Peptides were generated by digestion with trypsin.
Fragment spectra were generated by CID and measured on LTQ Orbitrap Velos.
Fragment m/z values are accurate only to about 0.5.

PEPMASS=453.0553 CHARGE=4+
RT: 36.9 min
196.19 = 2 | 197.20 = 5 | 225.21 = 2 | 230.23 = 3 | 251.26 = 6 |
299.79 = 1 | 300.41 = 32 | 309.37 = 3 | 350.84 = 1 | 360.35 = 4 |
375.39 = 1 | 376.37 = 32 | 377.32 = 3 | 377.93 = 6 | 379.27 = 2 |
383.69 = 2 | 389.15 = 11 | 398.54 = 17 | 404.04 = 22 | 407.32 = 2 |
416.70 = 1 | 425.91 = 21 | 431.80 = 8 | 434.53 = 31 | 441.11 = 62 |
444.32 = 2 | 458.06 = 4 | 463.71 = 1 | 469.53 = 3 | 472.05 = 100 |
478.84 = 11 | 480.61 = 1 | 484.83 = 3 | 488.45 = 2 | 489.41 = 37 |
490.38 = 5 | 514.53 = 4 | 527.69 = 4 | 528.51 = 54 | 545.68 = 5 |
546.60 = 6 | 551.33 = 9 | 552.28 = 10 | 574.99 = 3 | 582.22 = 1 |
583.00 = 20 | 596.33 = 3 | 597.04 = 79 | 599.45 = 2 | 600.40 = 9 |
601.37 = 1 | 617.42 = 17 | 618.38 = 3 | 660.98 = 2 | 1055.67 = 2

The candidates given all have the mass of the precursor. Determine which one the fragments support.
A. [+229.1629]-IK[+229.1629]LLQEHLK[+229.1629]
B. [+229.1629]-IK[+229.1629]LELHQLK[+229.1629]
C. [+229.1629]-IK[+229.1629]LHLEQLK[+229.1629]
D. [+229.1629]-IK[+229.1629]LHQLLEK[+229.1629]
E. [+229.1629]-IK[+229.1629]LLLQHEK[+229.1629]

B
The b and y ion matches total 10 for A, 16 for B, 11 for C, 9 for D and 6 for E.

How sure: 99%
Peaks accounted for: b(4)^2 472.05; b(6)^2 597.04; b(7)^3 441.11; b(5)^2 528.51; y(2) 489.41; y(1) 376.37; y(5)^2 434.53; b(6)^3 or b(3)-H2O^2 398.54; y(3) 617.42; b(8)^3 478.84; y(3)-NH3 600.40; y(4)^2 377.93; y(2)+i 490.38; y(3)^2 309.37; y(1)+i 377.32; y(3)+i 618.38; b(3)^2 407.32; b(7)^2 660.98; y(3)-NH3+i 601.37